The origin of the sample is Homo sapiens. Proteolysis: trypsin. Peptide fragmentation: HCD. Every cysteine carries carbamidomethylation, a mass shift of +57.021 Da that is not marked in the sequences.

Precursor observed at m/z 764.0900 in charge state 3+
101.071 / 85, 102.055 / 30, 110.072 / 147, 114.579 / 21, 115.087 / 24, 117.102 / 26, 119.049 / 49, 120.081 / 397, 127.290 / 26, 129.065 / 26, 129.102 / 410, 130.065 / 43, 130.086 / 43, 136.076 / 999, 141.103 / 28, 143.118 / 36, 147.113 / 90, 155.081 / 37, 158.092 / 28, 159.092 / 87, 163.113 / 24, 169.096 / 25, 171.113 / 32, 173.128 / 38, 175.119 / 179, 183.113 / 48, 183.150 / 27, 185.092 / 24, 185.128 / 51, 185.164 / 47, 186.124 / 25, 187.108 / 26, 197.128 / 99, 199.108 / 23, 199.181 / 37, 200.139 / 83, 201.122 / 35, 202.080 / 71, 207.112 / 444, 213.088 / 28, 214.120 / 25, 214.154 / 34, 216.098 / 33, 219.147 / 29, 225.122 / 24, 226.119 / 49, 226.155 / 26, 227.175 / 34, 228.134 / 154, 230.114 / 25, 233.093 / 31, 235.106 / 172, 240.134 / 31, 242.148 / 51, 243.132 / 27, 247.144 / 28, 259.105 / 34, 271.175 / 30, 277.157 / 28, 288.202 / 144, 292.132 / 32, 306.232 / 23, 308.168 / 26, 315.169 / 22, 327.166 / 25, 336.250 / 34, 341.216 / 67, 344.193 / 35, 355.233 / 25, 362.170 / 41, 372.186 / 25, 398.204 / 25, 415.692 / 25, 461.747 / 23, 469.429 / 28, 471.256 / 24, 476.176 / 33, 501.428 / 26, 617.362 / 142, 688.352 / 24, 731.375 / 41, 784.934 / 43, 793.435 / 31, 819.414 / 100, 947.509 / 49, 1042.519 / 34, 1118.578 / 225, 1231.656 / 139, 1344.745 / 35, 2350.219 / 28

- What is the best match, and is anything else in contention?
  #1 YAGSNIVQLLIGNKSDLSELR, good, 90%

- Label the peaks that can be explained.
  101.07 Q immonium, 102.06 E immonium, 129.07 AG internal, 136.08 Y immonium, 143.12 IG-CO internal, 158.09 y1-NH3, 171.11 IG internal, 173.13 LS-CO internal, 175.12 y1, 183.11 LS-H2O internal, 199.18 LL-CO internal, 200.14 NI-CO internal, 201.12 LS internal, 202.08 SN internal, 207.11 a2, 214.15 QL-CO internal, 216.10 AGS internal, 225.12 EL-H2O internal, 227.18 LL internal, 228.13 NI internal, 235.11 b2, 242.15 QL internal, 243.13 EL internal, 259.11 GSN internal, 271.18 y2-NH3, 288.20 y2, 292.13 b3, 341.22 IVQ internal, 355.23 QLL internal, 372.19 GSNI internal, 476.18 b5-NH3, 617.36 y5, 784.93 y14-NH3++, 793.44 y14++, 819.41 y7, 947.51 y8, 1118.58 y10, 1231.66 y11, 1344.75 y12

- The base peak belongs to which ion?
  Peak at m/z 136.076, assigned Y immonium: the immonium ion of tyrosine.

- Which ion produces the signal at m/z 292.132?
  The peak at m/z 292.132 comes from b3, that is, the first 3 residues (YAG), charge 1+.